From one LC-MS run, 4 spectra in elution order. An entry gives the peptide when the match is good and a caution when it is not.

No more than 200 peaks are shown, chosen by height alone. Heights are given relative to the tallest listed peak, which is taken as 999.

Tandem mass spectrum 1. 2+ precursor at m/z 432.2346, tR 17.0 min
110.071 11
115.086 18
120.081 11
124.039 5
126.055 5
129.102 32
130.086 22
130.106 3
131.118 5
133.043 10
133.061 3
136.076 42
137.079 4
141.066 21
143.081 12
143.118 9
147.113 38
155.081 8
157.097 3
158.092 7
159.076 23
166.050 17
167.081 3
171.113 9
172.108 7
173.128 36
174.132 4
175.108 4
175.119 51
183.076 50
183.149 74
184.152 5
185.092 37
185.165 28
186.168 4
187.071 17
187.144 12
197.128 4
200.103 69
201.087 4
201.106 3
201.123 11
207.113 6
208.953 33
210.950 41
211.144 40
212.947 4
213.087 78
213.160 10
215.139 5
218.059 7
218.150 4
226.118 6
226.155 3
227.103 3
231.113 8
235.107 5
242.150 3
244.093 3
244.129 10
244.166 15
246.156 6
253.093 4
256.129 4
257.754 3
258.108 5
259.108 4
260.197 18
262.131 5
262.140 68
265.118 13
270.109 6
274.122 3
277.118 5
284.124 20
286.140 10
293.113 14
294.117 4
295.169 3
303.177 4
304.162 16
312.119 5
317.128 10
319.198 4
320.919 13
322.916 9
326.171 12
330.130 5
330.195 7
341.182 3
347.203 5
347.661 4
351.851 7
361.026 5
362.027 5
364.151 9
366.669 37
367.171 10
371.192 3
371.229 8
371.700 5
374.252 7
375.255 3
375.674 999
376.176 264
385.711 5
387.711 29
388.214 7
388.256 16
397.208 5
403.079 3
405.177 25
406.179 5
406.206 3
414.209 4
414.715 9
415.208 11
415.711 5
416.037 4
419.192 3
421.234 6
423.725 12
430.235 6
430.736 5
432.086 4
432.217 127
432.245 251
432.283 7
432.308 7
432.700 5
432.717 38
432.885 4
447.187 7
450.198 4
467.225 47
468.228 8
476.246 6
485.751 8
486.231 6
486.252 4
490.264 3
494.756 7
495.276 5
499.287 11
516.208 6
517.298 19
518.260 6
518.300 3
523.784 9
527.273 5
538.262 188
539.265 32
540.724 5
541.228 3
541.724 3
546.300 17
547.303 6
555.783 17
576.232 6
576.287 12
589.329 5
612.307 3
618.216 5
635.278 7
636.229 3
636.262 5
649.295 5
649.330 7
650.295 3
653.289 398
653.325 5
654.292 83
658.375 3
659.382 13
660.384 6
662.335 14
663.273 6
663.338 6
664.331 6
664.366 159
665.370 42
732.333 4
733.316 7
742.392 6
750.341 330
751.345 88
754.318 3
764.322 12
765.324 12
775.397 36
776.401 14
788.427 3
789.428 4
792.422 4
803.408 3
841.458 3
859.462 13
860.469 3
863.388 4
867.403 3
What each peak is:
mz,ion
147.113,y1 +K
260.197,y2 +L
388.256,y3 +Q
517.298,y4 +E
664.366,y5 +F
792.422,y6 +Q
200.103,b2 +AQ
129.102,y1-H2O
130.086,y1-NH3
371.229,y3-NH3
499.287,y4-H2O
775.397,y6-NH3
387.711,y6-H2O^2+
183.076,b2-NH3
172.108,a2
423.725,precursor-NH3^2+
120.081,imm F
130.106,y1-H2O isotope
201.106,b2 isotope
388.214,y6-H2O^2+ isotope
518.300,y4 isotope
665.370,y5 isotope
776.401,y6-NH3 isotope
Ranking: {"AQFEQLK": "90%"}
Calculated mass: 862.4549 Da | Precursor mass error: -0.3 ppm | Bond coverage: 6 of 6 | Source protein: Plectin (PLEC, Q15149)
Probably mixed in: LPDAYER/2 at m/z 432.22, with y1 175.119, b2 211.144, y2 304.162, b3 326.171, b4 397.208, y3 467.225, y4 538.262, y5 653.289, y6 750.341

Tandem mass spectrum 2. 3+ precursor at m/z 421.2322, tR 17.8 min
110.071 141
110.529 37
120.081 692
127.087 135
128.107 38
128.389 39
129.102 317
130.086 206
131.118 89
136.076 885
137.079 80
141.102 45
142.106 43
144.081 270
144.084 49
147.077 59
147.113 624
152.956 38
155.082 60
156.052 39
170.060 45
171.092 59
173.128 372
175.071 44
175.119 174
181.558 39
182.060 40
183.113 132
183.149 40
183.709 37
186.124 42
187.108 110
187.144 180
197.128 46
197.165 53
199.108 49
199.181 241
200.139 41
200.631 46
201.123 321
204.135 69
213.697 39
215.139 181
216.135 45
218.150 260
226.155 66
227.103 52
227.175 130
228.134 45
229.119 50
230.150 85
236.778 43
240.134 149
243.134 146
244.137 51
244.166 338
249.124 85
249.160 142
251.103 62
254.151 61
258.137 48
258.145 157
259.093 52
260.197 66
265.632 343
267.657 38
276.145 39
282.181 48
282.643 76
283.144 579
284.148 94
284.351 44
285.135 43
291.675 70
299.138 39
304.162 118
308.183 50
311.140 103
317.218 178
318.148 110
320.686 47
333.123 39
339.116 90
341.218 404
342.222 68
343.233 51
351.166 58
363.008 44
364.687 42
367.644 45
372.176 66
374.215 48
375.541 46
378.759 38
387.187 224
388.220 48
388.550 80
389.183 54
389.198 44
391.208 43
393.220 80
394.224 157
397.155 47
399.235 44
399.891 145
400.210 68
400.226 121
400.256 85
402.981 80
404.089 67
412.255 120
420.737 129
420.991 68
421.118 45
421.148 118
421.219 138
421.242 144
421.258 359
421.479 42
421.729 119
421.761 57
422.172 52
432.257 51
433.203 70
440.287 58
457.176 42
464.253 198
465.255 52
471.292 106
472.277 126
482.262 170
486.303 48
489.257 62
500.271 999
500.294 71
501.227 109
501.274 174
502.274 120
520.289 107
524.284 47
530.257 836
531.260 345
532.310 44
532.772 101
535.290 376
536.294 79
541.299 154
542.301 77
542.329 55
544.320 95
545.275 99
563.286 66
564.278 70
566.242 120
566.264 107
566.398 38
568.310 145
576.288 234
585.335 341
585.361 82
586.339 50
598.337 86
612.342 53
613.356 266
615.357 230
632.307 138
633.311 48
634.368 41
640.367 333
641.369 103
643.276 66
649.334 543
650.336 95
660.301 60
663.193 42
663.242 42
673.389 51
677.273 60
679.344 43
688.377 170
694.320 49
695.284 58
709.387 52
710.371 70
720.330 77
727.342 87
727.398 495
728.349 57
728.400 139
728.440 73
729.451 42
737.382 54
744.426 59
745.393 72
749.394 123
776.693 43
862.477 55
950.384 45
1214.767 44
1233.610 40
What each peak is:
mz,ion
147.113,y1 +K
218.150,y2 +A
317.218,y3 +V
464.253,y4 +M[Oxidation]
535.290,y5 +A
649.334,y6 +N
258.145,b2 +KE
387.187,b3 +E
500.271,b4 +L
613.356,b5 +L
727.398,b6 +N
129.102,y1-H2O
130.086,y1-NH3
200.139,y2-H2O
201.123,y2-NH3
400.256,y4-CH4SO
471.292,y5-CH4SO
585.335,y6-CH4SO
632.307,y6-NH3
745.393,y7-NH3
240.134,b2-H2O
482.262,b4-H2O
709.387,b6-H2O
710.371,b6-NH3
391.208,b7-NH3^2+
230.150,a2
472.277,a4
585.361,a5
318.148,int AM[Oxidation]V
333.123,int NAM[Oxidation]
341.218,int LLN
372.176,int EEL
389.183,int AM[Oxidation]VA
412.255,int LLNA
342.222,int LLN isotope
465.255,y4 isotope
501.274,b4 isotope
502.274,b4 2nd isotope
536.294,y5 isotope
586.339,y6-CH4SO isotope
633.311,y6-NH3 isotope
650.336,y6 isotope
728.400,b6 isotope
Ranking: {"KEELLNAM[Oxidation]VAK": "99%"}
Calculated mass: 1260.6748 Da | Precursor mass error: -0.0 ppm | Bond coverage: 9 of 10 | Source protein: Coronin-7 (CORO7, P57737)
Probably mixed in: ISSDLDGHPVPK/3 at m/z 422.22, with y2 244.166, y3 343.233, y4 440.287, y6 634.368, y7 749.394, y8 862.477

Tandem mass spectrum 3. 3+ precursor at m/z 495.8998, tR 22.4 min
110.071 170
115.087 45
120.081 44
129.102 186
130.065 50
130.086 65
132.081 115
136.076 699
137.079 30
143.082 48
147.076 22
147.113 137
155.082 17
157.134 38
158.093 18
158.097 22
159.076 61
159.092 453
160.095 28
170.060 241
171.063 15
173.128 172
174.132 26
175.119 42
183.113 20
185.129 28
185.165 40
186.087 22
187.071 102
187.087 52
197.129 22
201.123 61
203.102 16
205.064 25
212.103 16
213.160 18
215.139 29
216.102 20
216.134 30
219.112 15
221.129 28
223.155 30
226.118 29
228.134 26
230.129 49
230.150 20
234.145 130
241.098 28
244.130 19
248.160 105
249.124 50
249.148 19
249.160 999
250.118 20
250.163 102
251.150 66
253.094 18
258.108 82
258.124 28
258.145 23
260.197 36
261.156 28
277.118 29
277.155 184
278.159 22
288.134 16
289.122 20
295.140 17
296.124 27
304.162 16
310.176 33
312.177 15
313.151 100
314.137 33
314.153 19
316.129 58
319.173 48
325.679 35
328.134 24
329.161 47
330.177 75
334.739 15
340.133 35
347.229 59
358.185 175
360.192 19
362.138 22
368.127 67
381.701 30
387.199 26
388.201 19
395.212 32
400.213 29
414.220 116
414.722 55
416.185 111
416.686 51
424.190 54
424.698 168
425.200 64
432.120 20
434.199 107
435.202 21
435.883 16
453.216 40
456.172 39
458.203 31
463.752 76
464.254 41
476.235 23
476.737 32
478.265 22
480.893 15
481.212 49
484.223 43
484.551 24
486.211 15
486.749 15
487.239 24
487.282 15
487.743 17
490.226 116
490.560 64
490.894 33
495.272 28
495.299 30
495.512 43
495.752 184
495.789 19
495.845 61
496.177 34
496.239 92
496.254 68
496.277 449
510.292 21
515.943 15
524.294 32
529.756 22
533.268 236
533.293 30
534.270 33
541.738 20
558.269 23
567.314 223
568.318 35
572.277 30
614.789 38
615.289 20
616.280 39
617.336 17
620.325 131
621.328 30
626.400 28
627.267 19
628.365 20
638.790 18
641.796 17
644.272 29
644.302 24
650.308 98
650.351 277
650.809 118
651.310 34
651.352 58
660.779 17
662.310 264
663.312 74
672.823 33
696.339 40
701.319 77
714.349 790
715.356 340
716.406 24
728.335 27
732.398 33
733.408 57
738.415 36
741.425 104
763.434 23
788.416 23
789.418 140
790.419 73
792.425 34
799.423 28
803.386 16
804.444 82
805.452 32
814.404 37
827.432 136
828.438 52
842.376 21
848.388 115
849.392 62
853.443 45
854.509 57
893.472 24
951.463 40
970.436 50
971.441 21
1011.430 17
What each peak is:
mz,ion
147.113,y1 +K
313.151,y5^2+
614.789,y11^2+
258.108,b3 +EAG
572.277,b6 +LSN
714.349,b8 +AA
129.102,y1-H2O
130.086,y1-NH3
277.155,y2-NH3
1011.430,y9-NH3
696.339,b8-H2O
490.226,precursor-NH3^3+
120.081,imm F
278.159,y2-NH3 isotope
490.560,precursor-NH3^3+ isotope
490.894,precursor-NH3^3+ 2nd isotope
615.289,y11^2+ isotope
715.356,b8 isotope
Ranking: {"EAGLSNAAFESDFK": "70%", "other": "30%"}
Probably mixed in: YIM[Oxidation]GYISK/2 at m/z 495.75, with y2 234.145, y3 347.229, b3 424.190, b4 481.212, y4 510.292, y5 567.314, y7 827.432

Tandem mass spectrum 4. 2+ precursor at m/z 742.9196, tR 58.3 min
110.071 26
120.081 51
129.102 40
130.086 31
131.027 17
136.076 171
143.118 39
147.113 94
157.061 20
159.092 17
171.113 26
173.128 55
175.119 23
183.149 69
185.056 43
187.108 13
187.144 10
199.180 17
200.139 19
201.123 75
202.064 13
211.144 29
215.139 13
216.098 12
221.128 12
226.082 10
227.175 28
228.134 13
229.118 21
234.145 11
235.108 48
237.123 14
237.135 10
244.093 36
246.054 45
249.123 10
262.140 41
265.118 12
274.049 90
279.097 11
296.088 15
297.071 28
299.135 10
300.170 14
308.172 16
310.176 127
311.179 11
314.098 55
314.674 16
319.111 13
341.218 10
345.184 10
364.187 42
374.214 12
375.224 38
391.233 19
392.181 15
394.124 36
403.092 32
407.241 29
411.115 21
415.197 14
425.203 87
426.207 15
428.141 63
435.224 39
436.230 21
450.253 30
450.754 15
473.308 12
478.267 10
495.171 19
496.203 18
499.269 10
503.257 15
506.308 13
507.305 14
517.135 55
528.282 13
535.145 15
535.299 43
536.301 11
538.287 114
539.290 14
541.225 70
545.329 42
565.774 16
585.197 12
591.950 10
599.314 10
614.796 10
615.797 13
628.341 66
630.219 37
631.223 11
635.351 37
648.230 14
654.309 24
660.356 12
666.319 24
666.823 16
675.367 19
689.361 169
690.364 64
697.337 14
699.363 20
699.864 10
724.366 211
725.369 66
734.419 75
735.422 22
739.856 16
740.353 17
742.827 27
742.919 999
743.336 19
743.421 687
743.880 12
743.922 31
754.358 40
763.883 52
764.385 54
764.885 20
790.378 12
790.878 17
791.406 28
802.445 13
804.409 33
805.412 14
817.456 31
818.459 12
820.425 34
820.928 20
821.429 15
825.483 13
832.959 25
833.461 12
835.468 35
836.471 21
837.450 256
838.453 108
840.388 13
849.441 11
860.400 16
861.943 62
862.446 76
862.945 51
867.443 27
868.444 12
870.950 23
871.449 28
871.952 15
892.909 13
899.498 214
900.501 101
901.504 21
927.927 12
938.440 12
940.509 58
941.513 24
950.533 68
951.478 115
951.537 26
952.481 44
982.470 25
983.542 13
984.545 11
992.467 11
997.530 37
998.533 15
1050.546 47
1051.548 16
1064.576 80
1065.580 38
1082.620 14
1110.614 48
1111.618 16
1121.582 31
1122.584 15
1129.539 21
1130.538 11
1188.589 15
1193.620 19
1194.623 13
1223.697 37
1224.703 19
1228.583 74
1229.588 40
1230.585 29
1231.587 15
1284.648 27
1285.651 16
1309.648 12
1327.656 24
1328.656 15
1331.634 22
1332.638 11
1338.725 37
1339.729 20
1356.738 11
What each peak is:
mz,ion
147.113,y1 +K
262.140,y2 +D
375.224,y3 +L
545.329,y5 +GI
660.356,y6 +D
599.314,b5
825.483,b7 +LL
940.509,b8 +D
997.530,b9 +G
499.269,b9^2+
1110.614,b10 +I
1223.697,b11 +L
1338.725,b12 +D
129.102,y1-H2O
130.086,y1-NH3
1082.620,a10
742.919,precursor^2+
743.421,precursor^2+ isotope
743.922,precursor^2+ 2nd isotope
941.513,b8 isotope
998.533,b9 isotope
1111.618,b10 isotope
1224.703,b11 isotope
1339.729,b12 isotope
Ranking: {"IRAEELLDGILDK": "90%"}
Calculated mass: 1483.8246 Da | Precursor mass error: +0.0 ppm | Bond coverage: 7 of 12 | Source protein: N-acetylneuraminate lyase (NPL, Q9BXD5)
Probably mixed in: LGQHVPTLHPTSEELTIAGM[Oxidation]TFTTFDLGGHEQAR/5 at m/z 742.37, with b2 171.113, y1 175.119, y3 374.214, b4 436.230, y4 503.257, b5 535.299, y6 697.337, y7 754.358, y8 867.443, y9 982.470, b9 983.542, y10 1129.539, y11 1230.585, y12 1331.634

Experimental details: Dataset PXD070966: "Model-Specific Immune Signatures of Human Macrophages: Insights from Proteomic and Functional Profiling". The sample was sourced from Homo sapiens. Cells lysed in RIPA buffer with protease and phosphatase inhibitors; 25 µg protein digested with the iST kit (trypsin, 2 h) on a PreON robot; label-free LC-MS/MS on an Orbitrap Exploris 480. The peptides result from digestion with trypsin. Instrument: Orbitrap Exploris 480, HCD.